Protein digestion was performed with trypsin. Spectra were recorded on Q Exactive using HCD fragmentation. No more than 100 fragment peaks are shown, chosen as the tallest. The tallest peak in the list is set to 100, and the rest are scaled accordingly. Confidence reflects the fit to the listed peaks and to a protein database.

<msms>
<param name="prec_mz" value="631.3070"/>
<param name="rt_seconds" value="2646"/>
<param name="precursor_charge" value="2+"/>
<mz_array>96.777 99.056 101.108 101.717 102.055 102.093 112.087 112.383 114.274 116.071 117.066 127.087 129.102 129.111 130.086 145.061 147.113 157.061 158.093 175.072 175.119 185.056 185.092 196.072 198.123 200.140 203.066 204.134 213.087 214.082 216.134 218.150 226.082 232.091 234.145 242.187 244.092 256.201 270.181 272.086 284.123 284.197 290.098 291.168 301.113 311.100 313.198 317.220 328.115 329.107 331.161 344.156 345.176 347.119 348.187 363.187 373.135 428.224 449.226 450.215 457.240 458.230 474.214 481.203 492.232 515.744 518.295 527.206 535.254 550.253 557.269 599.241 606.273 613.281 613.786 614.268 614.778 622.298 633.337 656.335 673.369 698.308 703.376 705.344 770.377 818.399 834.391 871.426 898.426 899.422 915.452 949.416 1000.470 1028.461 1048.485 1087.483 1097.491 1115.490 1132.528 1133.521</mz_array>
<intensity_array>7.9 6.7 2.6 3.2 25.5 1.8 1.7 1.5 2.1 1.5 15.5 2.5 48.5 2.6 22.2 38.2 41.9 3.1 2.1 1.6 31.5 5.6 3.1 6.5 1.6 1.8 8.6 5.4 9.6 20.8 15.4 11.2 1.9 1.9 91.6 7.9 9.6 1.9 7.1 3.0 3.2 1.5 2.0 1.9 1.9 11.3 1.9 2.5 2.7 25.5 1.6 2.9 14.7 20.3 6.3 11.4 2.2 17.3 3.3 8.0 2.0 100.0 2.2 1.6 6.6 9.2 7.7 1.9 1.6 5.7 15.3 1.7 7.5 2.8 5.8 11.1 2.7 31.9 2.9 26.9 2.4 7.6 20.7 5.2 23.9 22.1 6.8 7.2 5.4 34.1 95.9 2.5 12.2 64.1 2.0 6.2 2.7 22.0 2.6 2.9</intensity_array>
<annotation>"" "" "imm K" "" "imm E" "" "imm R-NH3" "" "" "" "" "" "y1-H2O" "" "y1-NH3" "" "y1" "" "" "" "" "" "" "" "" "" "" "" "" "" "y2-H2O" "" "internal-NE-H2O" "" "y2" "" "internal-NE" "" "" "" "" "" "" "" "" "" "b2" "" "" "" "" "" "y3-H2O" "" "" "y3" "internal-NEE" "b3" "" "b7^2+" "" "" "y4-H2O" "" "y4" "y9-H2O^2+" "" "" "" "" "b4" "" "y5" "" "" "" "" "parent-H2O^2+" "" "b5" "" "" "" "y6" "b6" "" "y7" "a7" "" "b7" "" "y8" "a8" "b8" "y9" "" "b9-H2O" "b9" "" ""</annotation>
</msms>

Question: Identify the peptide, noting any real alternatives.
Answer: (cam)-RVDEVNEESK - fairly confident, 85%; or other - doubtful, 15%